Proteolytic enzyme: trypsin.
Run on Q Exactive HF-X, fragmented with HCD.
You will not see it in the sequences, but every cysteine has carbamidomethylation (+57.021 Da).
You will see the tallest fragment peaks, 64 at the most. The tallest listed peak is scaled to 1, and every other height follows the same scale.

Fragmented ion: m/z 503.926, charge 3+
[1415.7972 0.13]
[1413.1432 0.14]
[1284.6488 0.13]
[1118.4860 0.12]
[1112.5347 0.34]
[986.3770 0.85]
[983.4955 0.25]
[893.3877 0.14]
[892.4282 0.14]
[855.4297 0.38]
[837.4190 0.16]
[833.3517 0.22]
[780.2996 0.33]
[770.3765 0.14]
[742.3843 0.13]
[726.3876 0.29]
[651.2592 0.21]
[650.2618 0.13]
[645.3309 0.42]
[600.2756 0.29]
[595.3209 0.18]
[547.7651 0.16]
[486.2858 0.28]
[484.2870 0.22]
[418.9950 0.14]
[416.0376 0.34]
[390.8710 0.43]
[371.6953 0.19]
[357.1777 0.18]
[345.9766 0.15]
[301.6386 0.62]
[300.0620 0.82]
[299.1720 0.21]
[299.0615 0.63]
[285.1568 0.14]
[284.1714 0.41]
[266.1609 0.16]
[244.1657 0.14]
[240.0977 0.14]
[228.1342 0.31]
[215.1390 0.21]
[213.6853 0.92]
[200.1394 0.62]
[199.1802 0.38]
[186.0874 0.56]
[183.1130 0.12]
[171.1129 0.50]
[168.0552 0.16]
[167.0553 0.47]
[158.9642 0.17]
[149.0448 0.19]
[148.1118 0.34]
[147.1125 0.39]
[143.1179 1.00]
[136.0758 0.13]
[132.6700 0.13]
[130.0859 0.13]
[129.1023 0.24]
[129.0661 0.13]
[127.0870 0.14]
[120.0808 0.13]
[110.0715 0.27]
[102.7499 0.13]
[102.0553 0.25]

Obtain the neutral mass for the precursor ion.
Neutral mass: 1508.756 Da; formula: (m/z − 1.00728) × 3.

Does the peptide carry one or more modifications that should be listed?
None to report.

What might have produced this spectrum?
VANLEQENQSLHK [99%]

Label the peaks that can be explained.
102.0553 (imm(E)), 110.0715 (imm(H)), 129.1023 (y1-H2O), 130.0859 (y1-NH3), 143.1179 (a2), 147.1125 (y1), 171.1129 (b2), 266.1609 (y2-H2O), 284.1714 (y2), 285.1568 (b3), 299.1720 (internal-ANL), 357.1777 (internal-NLE), 484.2870 (y4), 547.7651 (y9-H2O^2), 595.3209 (y5-NH3), 726.3876 (y6), 837.4190 (y7-H2O), 855.4297 (y7), 983.4955 (y8), 1112.5347 (y9)